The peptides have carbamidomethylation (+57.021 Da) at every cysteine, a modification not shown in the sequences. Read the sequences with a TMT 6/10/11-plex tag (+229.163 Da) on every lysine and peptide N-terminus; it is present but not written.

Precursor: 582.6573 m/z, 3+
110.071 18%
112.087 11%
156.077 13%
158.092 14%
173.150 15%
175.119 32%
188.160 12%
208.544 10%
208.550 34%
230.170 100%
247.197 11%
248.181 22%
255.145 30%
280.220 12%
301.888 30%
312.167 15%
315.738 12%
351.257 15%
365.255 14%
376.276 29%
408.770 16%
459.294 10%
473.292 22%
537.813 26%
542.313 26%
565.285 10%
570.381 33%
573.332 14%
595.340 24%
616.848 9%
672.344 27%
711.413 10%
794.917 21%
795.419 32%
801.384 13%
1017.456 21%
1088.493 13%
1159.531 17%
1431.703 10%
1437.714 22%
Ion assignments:
112.087: imm R-NH3
158.092: y1-NH3
175.119: y1
230.170: tag ion
255.145: y2-NH3
312.167: y3-NH3
365.255: b3++
408.770: b4++
473.292: b5++
537.813: b6++
573.332: b7++
616.848: b8++
672.344: y7
801.384: y8
1017.456: y10
1088.493: y11
1159.531: y12
Candidates, best first:
- KAASEEASGQGPR (very high)
PTMs: only the fixed ones
Chemical formula: C67[13C]8H126N20[15N]2O25
Theoretical neutral mass: 1744.9474 Da
Precursor mass error: +1.6 ppm
Matched intensity: 48%
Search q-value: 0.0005
Source protein: SH2 domain-containing protein 4A (Sh2d4a, Q9D7V1)
Position in protein: 147-159
Protein's organism: Mus musculus
Precursor neutral mass: 1744.950 Da

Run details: organism=Mus musculus. The study examines sex differences in mouse heart proteomes across the genetically diverse Collaborative Cross founder strains, in four core genotypes mice separating hormonal from chromosomal effects, and in embryonic day 9.5 hearts. Adult hearts were quantified with TMT 10-plex sets mixing sexes and strains or genotypes; embryonic hearts were analysed label-free. Recorded for this sample: material: heart; mixed conditions: sexes and strains or genotypes in one TMT set; fraction: 3. The protease here was trypsin. MS/MS on Q Exactive HF, fragmentation by HCD.